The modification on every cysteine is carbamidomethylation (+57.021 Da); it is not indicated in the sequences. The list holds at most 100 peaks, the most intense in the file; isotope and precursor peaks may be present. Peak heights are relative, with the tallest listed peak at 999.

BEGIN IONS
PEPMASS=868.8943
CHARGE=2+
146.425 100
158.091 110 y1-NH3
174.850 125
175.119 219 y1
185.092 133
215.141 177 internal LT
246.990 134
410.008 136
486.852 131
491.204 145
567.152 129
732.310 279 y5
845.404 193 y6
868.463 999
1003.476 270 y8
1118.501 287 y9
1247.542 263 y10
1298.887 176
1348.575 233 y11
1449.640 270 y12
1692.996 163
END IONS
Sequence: SSLTTEDSAIYYCAR - very high, 99%
Peptide ends: one end was not made by the enzyme
Order not fixed by the main ion series: S1-L3, S8-A9, Y11-A14

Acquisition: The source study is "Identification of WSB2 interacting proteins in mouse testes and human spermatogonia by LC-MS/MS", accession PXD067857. Species in the dataset: Homo sapiens and Mus musculus. Recorded for this sample: material: testis lysate; treatment: control IgG pull-down. The digest was prepared with trypsin. Run on Orbitrap Fusion Lumos. Note that fragments of known charge are reported as if singly charged.